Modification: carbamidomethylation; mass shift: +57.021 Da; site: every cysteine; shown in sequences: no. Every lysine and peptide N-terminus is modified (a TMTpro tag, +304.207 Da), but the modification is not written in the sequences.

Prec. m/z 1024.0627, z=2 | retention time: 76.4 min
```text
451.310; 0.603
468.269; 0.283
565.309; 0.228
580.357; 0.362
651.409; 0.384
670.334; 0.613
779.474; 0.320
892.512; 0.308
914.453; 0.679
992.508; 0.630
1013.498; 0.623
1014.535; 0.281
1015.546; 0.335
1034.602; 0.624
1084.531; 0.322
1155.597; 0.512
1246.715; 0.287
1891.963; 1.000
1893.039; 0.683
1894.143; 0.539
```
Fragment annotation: y1 = 451.310 | b1 = 468.269 | y2 = 580.357 | y3 = 651.409 | b3 = 670.334 | b5 = 914.453 | prec-17(2+) = 1015.546 | y7 = 1034.602 | b8 = 1155.597
Possible identities:
1) YSDMIVAAIQAEK (99%)
PTMs: only the fixed ones
Chemical formula: C79[13C]14H153N17[15N]4O27S
Precursor error: -10.2 ppm
Matched intensity: 46%

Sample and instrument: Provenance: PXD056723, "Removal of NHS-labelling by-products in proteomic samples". Species listed for the study: Homo sapiens and Bos taurus. The sample: strain: Expi293; material: cell line tryptic peptides; treatment: Tris quench. The sample was digested using trypsin. MS/MS on Orbitrap Ascend, fragmentation by HCD.